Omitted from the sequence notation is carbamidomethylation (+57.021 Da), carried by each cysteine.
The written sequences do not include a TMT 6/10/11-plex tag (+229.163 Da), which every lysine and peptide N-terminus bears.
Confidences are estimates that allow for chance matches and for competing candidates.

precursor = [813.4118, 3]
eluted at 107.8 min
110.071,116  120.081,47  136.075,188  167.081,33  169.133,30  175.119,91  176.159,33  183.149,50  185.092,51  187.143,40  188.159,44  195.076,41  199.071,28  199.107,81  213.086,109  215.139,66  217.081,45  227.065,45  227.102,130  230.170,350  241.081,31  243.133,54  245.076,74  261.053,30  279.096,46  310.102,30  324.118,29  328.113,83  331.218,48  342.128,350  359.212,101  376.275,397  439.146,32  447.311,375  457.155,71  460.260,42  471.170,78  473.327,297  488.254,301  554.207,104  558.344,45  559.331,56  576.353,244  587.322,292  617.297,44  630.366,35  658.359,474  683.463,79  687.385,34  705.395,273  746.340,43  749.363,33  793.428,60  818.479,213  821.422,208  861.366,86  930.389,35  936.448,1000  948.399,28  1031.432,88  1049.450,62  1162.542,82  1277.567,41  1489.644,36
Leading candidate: EEVAYDPEDETILEEAK, almost certain, 99%
Theoretical neutral mass: 2437.2154 Da
Matched intensity: 79%
Bonds covered: 13 of 16
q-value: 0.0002
Organism: Homo sapiens
Measured neutral mass: 2437.214 Da
Residues whose order the peaks leave open: P7-E8, E10-I12
Peak annotations:
136.075,immonium Y
185.092,int(DP-28)
187.143,int(TI-28)
199.107,int(PE-28)
213.086,int(DP)
215.139,int(TI)
217.081,int(ED-28)
227.065,int(ED-18)
227.102,int(PE)
230.170,intact tag
243.133,int(LE)
245.076,int(ED)
279.096,int(YD)
324.118,int(DPE-18)
331.218,a1
342.128,int(DPE)
359.212,b1
376.275,y1
447.311,y2
457.155,int(DPED)
460.260,a2
471.170,int(PEDE)
488.254,b2
558.344,y3-18
559.331,a3
576.353,y3
587.322,b3
630.366,a4
658.359,b4
687.385,y4-18
705.395,y4
793.428,a5
818.479,y5
821.422,b5
936.448,b6
1162.542,b8
1277.567,b9
1489.644,b11-18
Likely also present: EEEEDSTIEASDQVSDDTVEMPLPK (4+, m/z 813.64): y2 473.327, b3 617.297, y4 683.463, b4 746.340, b5 861.366, b6 948.399, b7 1049.450

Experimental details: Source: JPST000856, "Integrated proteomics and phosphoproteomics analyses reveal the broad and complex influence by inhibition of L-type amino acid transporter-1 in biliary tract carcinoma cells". Species: Homo sapiens. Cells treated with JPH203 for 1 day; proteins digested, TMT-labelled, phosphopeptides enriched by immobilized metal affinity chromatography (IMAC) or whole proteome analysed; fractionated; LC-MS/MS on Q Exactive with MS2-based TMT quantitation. Sample details: strain: KKU-213; material: biliary tract cancer cells; extract: whole proteome. Peptides were generated by digestion with trypsin. For these measurements the instrument was Q Exactive.